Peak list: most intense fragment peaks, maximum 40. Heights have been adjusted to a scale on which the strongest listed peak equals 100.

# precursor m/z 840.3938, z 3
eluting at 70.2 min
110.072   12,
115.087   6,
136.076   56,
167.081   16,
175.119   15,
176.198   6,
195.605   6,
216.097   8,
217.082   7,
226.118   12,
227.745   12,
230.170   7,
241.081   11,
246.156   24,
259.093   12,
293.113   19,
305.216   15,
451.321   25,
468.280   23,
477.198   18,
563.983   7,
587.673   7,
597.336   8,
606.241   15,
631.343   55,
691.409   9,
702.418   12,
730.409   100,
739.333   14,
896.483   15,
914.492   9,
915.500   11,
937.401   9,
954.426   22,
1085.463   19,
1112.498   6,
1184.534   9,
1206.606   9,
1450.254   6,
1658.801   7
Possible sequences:
1. [+304.2071]-YYVPSYEEVMNTNYSEAR, 99%
Modified residues: a TMTpro tag on the N-terminus | Molecular formula: C106[13C]7H164N24[15N]2O37S | Calculated monoisotopic mass: 2518.1647 Da | Precursor error: -2.0 ppm | Share of listed intensity explained: 75% | Cleavages seen: 11 of 17 | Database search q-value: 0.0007 | Protein match: Transmembrane protein 51 (TMEM51, Q9NW97) | Protein positions: 129-146 | Protein's organism: Homo sapiens | Residues the ladder does not order: P4-S5, Y6-E7, N11-T12, N13-E16
What each peak is: 136.076 Y immonium; 175.119 y1; 216.097 internal NT; 217.082 internal SE; 241.081 internal EE-H2O; 246.156 y2; 259.093 internal EE; 293.113 internal YE; 305.216 tag ion; 468.280 b1; 477.198 internal PSYE; 606.241 internal PSYEE; 631.343 b2; 702.418 a3; 730.409 b3; 739.333 y6; 896.483 b5-H2O; 914.492 b5; 937.401 y8-NH3; 954.426 y8; 1085.463 y9; 1184.534 y10; 1206.606 b7

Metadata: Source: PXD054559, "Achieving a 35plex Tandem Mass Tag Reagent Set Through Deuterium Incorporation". Taxonomy: Homo sapiens. Recorded for this sample: material: cells. The digestion used trypsin. Fragmented using HCD.